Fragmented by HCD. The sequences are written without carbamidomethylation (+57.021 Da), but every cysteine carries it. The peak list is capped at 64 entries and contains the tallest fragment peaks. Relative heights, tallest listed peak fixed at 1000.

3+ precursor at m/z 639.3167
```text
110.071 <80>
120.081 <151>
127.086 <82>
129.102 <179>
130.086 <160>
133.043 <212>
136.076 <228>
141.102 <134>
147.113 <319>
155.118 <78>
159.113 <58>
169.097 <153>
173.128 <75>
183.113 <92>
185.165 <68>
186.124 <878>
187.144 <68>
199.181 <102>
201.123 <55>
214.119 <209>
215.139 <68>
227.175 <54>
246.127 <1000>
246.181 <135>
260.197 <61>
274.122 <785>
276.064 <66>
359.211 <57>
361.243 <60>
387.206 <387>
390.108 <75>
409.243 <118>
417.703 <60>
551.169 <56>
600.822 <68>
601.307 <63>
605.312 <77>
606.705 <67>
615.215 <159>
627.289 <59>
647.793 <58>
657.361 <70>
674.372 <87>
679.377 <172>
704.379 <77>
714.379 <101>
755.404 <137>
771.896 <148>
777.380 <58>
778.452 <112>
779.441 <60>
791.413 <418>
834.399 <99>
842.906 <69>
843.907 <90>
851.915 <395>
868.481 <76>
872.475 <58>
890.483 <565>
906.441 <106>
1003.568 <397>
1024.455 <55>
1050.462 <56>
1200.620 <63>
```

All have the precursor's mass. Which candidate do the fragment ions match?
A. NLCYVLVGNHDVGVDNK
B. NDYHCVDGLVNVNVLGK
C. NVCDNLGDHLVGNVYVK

Selected: C, NVCDNLGDHLVGNVYVK. b and y ions with a match: 1 for A, 2 for B and 13 for C.

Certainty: 99%
Assigned peaks: y1+ 147.113, y2+ 246.181, y3+ 409.243, y6+ 679.377, y7+ 778.452, y11+ 1200.620, y11++ 600.822, y12++ 657.361, y13++ 714.379, y14++ 771.896, y15++ 851.915, b2+ 214.119, b12++ 647.793, y1-H2O+ 129.102, y1-NH3+ 130.086, y15-H2O++ 842.906, a2+ 186.124, int CDN 390.108, Imm-H 110.071, Imm-C(cam) 133.043, Imm-Y 136.076